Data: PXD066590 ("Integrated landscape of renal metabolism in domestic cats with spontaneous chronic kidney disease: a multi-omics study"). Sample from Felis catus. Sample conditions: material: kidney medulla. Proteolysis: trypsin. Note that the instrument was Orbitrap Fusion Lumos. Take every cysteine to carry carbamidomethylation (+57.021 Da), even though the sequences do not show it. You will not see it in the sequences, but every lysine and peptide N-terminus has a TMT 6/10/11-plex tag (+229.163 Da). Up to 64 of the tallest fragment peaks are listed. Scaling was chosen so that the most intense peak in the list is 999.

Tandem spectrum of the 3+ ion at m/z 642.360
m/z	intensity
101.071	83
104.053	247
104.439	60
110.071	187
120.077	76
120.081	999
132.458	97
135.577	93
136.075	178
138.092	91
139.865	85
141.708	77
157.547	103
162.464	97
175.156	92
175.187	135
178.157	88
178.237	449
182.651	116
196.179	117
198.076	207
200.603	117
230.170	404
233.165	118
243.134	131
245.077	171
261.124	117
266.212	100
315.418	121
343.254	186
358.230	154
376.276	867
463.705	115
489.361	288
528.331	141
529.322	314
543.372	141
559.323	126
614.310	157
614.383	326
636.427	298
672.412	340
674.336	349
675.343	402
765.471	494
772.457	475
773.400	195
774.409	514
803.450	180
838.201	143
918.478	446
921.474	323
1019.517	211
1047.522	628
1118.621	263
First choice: IESLMDEIEFLK (0.99)
Monoisotopic mass: 1924.0633 Da
Cleavages seen: 10 of 11
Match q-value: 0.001
Measured neutral mass: 1924.058 Da
Order taken from the database: E2-S3
Matched peaks:
- 376.28: y_1
- 489.36: y_2
- 636.43: y_3
- 765.47: y_4
- 343.25: b_1
- 559.32: b_3
- 672.41: b_4
- 803.45: b_5
- 918.48: b_6
- 1047.52: b_7
- 104.05: imm. M
- 120.08: imm. F
- 230.17: cleaved tag